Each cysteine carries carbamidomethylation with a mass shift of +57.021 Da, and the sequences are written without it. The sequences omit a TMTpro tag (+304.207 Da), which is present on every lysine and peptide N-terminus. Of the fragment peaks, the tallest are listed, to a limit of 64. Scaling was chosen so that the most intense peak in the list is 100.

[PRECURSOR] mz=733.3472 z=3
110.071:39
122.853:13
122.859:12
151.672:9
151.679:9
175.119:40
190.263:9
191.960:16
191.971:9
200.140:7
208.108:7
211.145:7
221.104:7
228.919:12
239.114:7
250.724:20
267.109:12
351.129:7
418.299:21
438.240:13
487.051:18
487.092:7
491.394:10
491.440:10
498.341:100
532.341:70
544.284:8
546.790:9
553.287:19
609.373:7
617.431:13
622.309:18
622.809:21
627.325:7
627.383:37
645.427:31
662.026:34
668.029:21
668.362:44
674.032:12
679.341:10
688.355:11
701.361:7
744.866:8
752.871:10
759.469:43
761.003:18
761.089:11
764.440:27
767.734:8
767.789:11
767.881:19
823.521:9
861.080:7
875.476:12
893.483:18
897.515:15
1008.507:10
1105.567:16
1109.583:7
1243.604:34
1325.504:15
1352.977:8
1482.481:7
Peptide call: LNINS[+79.9663]S[+79.9663]PDEHEPLLR
Estimated confidence: 99%
Modifications: phosphorylation on S5 and phosphorylation on S6
Molecular formula: C82[13C]7H147N23[15N]2O35P2
Mass error: +2.5 ppm
Cleavages seen: 11 of 14
Organism: Mus musculus
Observed mass: 2197.020 Da
What each peak is:
110.071:39 immonium H
122.853:13 unassigned
122.859:12 unassigned
151.672:9 unassigned
151.679:9 unassigned
175.119:40 y1
190.263:9 unassigned
191.960:16 unassigned
191.971:9 unassigned
200.140:7 unassigned
208.108:7 unassigned
211.145:7 PL internal
221.104:7 unassigned
228.919:12 unassigned
239.114:7 EH-CO internal
250.724:20 unassigned
267.109:12 EH internal
351.129:7 unassigned
418.299:21 b1
438.240:13 y7-H2O++
487.051:18 unassigned
487.092:7 unassigned
491.394:10 unassigned
491.440:10 unassigned
498.341:100 y4
532.341:70 b2
544.284:8 y9-H2O++
546.790:9 unassigned
553.287:19 y9++
609.373:7 y5-H2O
617.431:13 a3
622.309:18 unassigned
622.809:21 unassigned
627.325:7 unassigned
627.383:37 y5
645.427:31 b3
662.026:34 unassigned
668.029:21 unassigned
668.362:44 unassigned
674.032:12 unassigned
679.341:10 unassigned
688.355:11 unassigned
701.361:7 unassigned
744.866:8 unassigned
752.871:10 unassigned
759.469:43 b4
761.003:18 unassigned
761.089:11 unassigned
764.440:27 y6
767.734:8 unassigned
767.789:11 unassigned
767.881:19 unassigned
823.521:9 unassigned
861.080:7 unassigned
875.476:12 y7-H2O
893.483:18 y7
897.515:15 unassigned
1008.507:10 y8
1105.567:16 y9
1109.583:7 unassigned
1243.604:34 unassigned
1325.504:15 unassigned
1352.977:8 unassigned
1482.481:7 unassigned

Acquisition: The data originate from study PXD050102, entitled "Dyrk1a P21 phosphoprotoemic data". Derived from Mus musculus. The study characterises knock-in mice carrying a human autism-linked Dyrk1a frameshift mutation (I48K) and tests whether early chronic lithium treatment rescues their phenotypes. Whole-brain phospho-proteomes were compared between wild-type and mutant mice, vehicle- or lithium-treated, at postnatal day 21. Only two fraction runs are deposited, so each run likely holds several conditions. Proteins were digested with trypsin. Acquired on Orbitrap Fusion with HCD.